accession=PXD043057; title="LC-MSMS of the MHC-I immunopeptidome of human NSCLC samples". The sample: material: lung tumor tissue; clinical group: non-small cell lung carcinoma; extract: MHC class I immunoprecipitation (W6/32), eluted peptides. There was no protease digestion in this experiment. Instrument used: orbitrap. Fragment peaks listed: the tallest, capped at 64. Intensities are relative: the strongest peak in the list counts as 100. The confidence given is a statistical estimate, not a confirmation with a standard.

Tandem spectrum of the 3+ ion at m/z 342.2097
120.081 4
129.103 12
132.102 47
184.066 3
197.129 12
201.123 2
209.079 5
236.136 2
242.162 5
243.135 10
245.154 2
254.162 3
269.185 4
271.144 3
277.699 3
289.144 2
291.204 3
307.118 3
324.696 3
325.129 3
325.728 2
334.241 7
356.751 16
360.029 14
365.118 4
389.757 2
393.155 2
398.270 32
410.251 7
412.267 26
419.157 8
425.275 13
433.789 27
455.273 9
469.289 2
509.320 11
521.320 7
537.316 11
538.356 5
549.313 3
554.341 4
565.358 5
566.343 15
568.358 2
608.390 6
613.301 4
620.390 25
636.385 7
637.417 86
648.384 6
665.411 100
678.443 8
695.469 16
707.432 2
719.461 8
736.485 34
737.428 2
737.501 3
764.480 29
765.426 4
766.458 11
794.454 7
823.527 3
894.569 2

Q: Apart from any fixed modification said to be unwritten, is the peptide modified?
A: The answer is no.

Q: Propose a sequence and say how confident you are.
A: KPRSPVVEL
Chance of being right: 99%
Next best: none

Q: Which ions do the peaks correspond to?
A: 132.102 is y1, 469.289 is b4, 566.343 is b5, 665.411 is b6, 764.480 is b7, 243.135 is y2-H2O, 549.313 is b5-NH3, 648.384 is b6-NH3, 324.696 is b6-NH3++, 637.417 is a6, 736.485 is a7, 537.316 is int PRSPV, 636.385 is int PRSPVV

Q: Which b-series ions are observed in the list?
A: b4, b5, b6 and b7.

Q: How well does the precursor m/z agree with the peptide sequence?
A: The theoretical m/z is 342.2098, which gives an error of -0.4 ppm.

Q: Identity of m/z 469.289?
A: Ion b4 is the peak at m/z 469.289: the first 4 residues (KPRS), charge 1+.

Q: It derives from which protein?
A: Beta-adrenergic receptor kinase 1 (GRK2, P25098), residues 667 to 675.